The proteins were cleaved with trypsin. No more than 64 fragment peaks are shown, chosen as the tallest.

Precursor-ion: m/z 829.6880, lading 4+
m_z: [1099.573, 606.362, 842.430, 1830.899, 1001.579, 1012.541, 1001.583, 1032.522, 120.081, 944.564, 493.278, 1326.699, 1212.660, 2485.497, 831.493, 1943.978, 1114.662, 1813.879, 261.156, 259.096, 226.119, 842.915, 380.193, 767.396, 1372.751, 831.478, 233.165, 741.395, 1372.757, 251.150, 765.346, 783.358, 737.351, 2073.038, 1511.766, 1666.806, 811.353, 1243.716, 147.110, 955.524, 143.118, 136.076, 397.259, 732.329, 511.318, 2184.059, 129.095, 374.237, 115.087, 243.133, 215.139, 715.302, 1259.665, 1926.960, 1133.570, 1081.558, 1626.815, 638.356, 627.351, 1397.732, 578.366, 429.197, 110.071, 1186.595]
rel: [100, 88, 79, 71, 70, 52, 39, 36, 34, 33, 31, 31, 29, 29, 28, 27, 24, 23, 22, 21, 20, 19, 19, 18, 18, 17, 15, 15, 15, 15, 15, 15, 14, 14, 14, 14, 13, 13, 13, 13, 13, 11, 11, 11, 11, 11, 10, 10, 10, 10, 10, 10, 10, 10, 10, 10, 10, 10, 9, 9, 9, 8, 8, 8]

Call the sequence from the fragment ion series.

The precursor's neutral mass is 3314.723 Da, given m/z 829.6880 and charge 4+.

With water plus a proton (19.018) as the starting point, the y ladder from the C-terminus reads:
y1 147.110: +128.092 = K
y3 397.259: +250.149 = a gap that may be H + L/I (this step gives no order)
y5 627.351: +230.092 = a gap that may be E + T, or M + V (this step gives no order)
y6 741.395: +114.044 = N
y7 842.430: +101.035 = T
y8 955.524: +113.094 = L/I
y9 1012.541: +57.017 = G
y10 1099.573: +87.032 = S
y11 1212.660: +113.087 = L/I
y12 1326.699: +114.039 = N
y13 1397.732: +71.033 = A
y14 1511.766: +114.034 = N
y? 1830.899: +319.133 = an open gap
y? 1943.978: +113.079 = L/I
y? 2073.038: +129.060 = E
From the last y ion up to MH+: 1242.69 = an open gap

b ions read from the N-terminal end; the starting point is a proton (1.007):
b2 251.150: +250.143 = a gap that may be H + L/I (this step gives no order)
b3 380.193: +129.043 = E
b4 493.278: +113.085 = L/I
b5 606.362: +113.084 = L/I
b7 831.478: +225.116 = a gap that may be P + Q (this step gives no order)
b8 944.564: +113.086 = L/I
b9 1001.579: +57.015 = G
b10 1114.662: +113.083 = L/I
b11 1243.716: +129.054 = E
b12 1372.751: +129.035 = E

Combined: {250.143}ELL{225.116}LGLEEL{319.133}NANLSGLTN{230.092}{250.149}K. These steps give only the mass of each gap. Leu and Ile weigh the same, so both are written L.

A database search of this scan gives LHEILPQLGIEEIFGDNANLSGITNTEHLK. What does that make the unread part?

LH weighs 250.143, for the gap of 250.143.
PQ weighs 225.111, for the gap of 225.116.
FGD weighs 319.117, for the gap of 319.133.
TE weighs 230.090, for the gap of 230.092.
HL weighs 250.143, for the gap of 250.149.
Peptide mass: 3314.715 Da (calculated).

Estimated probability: 99%
Interpreted peaks: 147.110 [y1 +K] | 397.259 [y3 +HL] | 627.351 [y5 +TE] | 741.395 [y6 +N] | 842.430 [y7 +T] | 955.524 [y8 +I] | 1012.541 [y9 +G] | 1099.573 [y10 +S] | 1212.660 [y11 +L] | 1326.699 [y12 +N] | 1397.732 [y13 +A] | 1511.766 [y14 +N] | 1626.815 [y15 +D] | 1830.899 [y17 +FG] | 1943.978 [y18 +I] | 2073.038 [y19 +E] | 1186.595 [y22^2 +GIE] | 251.150 [b2 +LH] | 380.193 [b3 +E] | 493.278 [b4 +I] | 606.362 [b5 +L] | 831.478 [b7 +PQ] | 944.564 [b8 +L] | 1001.579 [b9 +G] | 1114.662 [b10 +I] | 1243.716 [b11 +E] | 1372.751 [b12 +E] | 1081.558 [y10-H2O] | 1666.806 [y16-NH3] | 1813.879 [y17-NH3] | 1926.960 [y18-NH3] | 2184.059 [y20-H2O] | 578.366 [a5] | 215.139 [internal IT] | 226.119 [internal PQ] | 243.133 [internal EI] | 429.197 [internal GIEE] | 638.356 [internal PQLGIE] | 110.071 [H immonium] | 120.081 [F immonium]